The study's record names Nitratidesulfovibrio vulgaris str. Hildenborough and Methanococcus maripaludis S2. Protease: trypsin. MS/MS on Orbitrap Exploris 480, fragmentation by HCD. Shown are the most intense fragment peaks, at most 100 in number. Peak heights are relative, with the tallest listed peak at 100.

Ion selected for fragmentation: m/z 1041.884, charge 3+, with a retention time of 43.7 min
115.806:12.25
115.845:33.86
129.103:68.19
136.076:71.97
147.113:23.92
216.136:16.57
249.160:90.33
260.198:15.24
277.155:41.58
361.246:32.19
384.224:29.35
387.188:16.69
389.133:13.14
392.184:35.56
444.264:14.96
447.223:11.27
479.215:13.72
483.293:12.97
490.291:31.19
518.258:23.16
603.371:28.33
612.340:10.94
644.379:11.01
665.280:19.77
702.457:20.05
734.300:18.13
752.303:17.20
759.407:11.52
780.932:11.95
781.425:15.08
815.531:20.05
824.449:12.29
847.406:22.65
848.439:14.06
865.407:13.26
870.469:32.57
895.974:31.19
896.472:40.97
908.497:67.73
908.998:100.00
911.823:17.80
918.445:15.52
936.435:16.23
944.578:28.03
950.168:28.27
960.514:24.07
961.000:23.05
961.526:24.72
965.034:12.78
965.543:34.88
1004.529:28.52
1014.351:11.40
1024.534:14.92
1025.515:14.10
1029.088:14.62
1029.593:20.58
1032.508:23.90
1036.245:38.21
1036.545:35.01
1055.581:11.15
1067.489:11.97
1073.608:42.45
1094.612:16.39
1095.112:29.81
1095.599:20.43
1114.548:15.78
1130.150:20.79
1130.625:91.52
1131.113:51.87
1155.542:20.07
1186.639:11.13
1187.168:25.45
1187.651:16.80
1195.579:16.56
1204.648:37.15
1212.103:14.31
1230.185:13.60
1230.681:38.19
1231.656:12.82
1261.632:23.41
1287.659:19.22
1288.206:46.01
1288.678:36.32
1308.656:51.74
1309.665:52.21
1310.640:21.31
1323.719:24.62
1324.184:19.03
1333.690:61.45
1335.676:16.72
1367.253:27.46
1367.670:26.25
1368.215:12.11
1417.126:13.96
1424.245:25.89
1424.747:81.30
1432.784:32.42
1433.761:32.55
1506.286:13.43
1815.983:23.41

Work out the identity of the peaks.
908.998 = y16²⁺+i, 249.160 = a2, 1424.747 = y26²⁺+i, 136.076 = Imm-Y, 129.103 = y1-H2O, 908.497 = y16²⁺, 1333.690 = y11, 1309.665 = b12+i, 1308.656 = b12, 1073.608 = y9, 277.155 = b2, 896.472 = b17²⁺+i, 1230.681 = y22²⁺+i, 1204.648 = y10, 392.184 = b3, 1432.784 = y12, 361.246 = y3, 490.291 = y4, 895.974 = b17²⁺, 1095.112 = y19²⁺+i, 384.224 = int. PASK, 603.371 = y5, 944.578 = y8, 1424.245 = y26²⁺, 147.113 = y1, 1815.983 = y16, 1029.593 = y18²⁺+i, 815.531 = y7, 665.280 = b6, 734.300 = b7-H2O, 752.303 = b7, 387.188 = int. ADSI, 1195.579 = b11, 1094.612 = y19²⁺, 936.435 = b9, 260.198 = y2, 444.264 = int. IAMK, 1029.088 = y18²⁺, 479.215 = b4, 1230.185 = y22²⁺, 865.407 = b8, 389.133 = int. DSAD, 483.293 = int. PASKV, 965.034 = y17²⁺, 824.449 = y14²⁺, 1067.489 = b10, 780.932 = y13²⁺, 612.340 = int. PASKVE

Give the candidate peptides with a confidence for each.
#1 LYDSADSIAMKIPASKVEMEEIVIETLK - confident, 99%

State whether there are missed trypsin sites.
The sequence shows 2: after K11 and K16.

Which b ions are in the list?
b2, b3, b4, b6, b7, b8, b9, b10, b11, b12 and b17.

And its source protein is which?
Branched-chain-amino-acid aminotransferase (ilvE, Q6M0Y6, Methanococcus maripaludis), residues 51 to 78.